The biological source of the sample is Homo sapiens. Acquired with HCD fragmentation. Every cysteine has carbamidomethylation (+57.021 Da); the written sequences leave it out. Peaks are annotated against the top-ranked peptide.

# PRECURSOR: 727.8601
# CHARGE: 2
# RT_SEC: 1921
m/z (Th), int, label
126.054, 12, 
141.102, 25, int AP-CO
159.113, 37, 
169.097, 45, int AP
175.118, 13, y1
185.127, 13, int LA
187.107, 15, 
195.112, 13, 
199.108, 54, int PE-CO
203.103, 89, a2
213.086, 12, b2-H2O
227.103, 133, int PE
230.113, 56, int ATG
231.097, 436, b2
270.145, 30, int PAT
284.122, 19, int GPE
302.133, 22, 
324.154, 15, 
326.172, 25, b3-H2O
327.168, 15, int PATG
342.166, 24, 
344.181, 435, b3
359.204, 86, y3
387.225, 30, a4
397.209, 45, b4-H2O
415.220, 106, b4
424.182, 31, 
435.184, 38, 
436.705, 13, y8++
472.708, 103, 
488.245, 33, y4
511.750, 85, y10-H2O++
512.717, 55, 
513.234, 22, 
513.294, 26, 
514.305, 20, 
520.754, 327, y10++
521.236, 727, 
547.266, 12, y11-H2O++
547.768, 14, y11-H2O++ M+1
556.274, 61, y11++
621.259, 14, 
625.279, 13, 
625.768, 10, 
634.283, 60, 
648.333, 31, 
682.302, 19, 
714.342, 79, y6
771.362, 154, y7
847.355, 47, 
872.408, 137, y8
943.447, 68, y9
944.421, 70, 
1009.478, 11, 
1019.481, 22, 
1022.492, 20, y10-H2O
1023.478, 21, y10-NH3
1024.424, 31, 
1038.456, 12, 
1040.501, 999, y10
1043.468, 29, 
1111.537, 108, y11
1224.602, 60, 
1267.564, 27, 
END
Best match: TELAPATGPEEPSR - 99%
Elemental formula: C61H99N17O24; Theoretical neutral mass: 1453.7049 Da; Precursor error: +0.5 ppm; Matched intensity: 70%; Organism: Homo sapiens